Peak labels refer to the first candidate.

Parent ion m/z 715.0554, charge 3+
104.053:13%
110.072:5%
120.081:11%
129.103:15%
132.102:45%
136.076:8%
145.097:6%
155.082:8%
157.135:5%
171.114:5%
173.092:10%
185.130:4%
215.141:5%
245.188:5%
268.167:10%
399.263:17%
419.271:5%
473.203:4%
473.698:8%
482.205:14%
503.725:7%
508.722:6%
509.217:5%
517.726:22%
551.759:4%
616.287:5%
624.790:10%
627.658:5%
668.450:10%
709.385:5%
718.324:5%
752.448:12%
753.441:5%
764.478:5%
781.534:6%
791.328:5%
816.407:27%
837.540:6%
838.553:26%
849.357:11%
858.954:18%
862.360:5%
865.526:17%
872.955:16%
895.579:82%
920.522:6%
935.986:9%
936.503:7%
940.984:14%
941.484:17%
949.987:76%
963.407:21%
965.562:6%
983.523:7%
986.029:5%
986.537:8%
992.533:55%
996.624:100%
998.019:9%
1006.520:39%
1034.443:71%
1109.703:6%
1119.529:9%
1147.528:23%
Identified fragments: 104.053 -> imm M; 132.102 -> y1; 145.097 -> a2; 155.082 -> b2-18; 157.135 -> AL-28 internal; 171.114 -> GL internal; 173.092 -> b2; 185.130 -> AL internal; 215.141 -> LT internal; 245.188 -> y2; 268.167 -> LPG internal; 399.263 -> y4; 473.203 -> b8-18^2+; 473.698 -> b8-17^2+; 482.205 -> b8^2+; 508.722 -> b9-18^2+; 509.217 -> b9-17^2+; 517.726 -> b9^2+; 616.287 -> b11-17^2+; 624.790 -> b11^2+; 668.450 -> y6; 709.385 -> p-17^3+; 718.324 -> b6; 781.534 -> y7; 816.407 -> b15^2+; 838.553 -> y8; 849.357 -> b7; 872.955 -> b16^2+; 895.579 -> y9; 920.522 -> y17^2+; 940.984 -> b18-18^2+; 941.484 -> b18-17^2+; 949.987 -> b18^2+; 963.407 -> b8; 986.029 -> y18^2+; 986.537 -> y18^2+ M+1; 996.624 -> y10; 998.019 -> b19-17^2+; 1006.520 -> b19^2+; 1034.443 -> b9; 1109.703 -> y11; 1119.529 -> a10; 1147.528 -> b10
Candidate: ATMEREMNALTGGLRLPGII
Estimated confidence: very strong, 99%
Other contenders: none
PTMs: none; Formula: C91H159N27O28S2; Calculated monoisotopic mass: 2142.1289 Da; Mass error: +7.2 ppm; Intensity explained: 79%; Backbone bonds with an ion: 15 of 19; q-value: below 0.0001; Observed mass: 2142.144 Da; Order not shown by the fragments: A1-T2, E4-E6, P17-G18

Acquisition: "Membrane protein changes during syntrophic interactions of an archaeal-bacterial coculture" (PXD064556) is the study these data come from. The study covers Nitratidesulfovibrio vulgaris str. Hildenborough and Methanococcus maripaludis S2. Experimental condition: material: whole cells; medium: CCMA medium, anaerobic, 37 °C; time: stationary phase. The peptides come from proteins digested with trypsin. Setup: Orbitrap Exploris 480, HCD.